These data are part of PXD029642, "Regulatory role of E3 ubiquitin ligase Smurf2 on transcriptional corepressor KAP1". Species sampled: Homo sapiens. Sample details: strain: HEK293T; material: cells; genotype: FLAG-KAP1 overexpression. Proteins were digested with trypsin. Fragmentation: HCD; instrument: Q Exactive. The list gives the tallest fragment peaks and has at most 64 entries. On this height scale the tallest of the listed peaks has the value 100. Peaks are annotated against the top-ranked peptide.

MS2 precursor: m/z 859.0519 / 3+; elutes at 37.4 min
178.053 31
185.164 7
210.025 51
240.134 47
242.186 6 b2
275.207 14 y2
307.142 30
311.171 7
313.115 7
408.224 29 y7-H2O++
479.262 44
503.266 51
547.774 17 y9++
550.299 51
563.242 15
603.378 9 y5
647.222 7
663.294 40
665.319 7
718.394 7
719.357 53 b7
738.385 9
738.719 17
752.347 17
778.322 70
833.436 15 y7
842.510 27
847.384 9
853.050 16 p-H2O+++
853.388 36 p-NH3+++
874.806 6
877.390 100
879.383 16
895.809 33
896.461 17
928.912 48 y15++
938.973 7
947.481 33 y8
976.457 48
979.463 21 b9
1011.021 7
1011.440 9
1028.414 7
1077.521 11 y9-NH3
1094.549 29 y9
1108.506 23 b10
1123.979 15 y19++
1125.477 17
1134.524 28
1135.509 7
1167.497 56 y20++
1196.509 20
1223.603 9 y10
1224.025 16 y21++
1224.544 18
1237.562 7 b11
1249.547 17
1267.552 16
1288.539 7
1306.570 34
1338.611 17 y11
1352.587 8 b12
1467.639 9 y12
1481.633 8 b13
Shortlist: {"KLSSSSEPYEEDEFNDDQSIKK": "90%"}
Error: -10.5 ppm
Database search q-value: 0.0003
From protein: SWI/SNF-related matrix-associated actin-dependent regulator of chromatin subfamily A containing DEAD/H box 1 (SMARCAD1, Q9H4L7)
Residues: 209-230
Species: Homo sapiens
Observed mass: 2574.134 Da